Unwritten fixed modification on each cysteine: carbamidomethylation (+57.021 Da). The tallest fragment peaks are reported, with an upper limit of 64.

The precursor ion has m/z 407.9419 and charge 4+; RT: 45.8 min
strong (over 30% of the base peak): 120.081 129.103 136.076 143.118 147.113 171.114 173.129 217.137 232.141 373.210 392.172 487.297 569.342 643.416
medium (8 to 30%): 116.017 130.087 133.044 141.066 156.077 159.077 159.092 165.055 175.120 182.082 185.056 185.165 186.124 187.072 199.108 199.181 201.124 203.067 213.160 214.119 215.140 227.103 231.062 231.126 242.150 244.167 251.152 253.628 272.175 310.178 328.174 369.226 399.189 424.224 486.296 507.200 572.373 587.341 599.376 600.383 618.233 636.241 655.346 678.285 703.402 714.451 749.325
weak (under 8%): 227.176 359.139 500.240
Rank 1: ADDEAKHLLEDCGR, very strong
Molecular formula: C65H105N21O26S
Calculated mass: 1627.7260 Da
Share of listed intensity explained: 19%
Backbone bonds with an ion: 8 of 13
Protein's organism: Nematostella vectensis
Residues the ladder does not order: A1-D2, D3-K6, H7-L8
Peak assignments: 133.044 = C(cam) immonium, 159.077 = a2, 175.120 = y1, 187.072 = b2, 232.141 = y2, 392.172 = y3, 500.240 = y8++, 507.200 = y4, 618.233 = y5-H2O, 636.241 = y5, 749.325 = y6

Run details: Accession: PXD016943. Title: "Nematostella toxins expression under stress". Derived from Nematostella vectensis. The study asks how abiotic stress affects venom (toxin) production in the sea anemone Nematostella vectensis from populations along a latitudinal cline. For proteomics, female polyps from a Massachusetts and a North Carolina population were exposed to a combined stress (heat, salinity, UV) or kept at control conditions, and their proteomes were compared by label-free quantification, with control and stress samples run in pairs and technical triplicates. Experimental condition: material: whole polyps (3 females pooled); strain: North Carolina population; treatment: control (20 °C, normal conditions). Proteolysis: trypsin. Instrument: Q Exactive (fragmentation by HCD).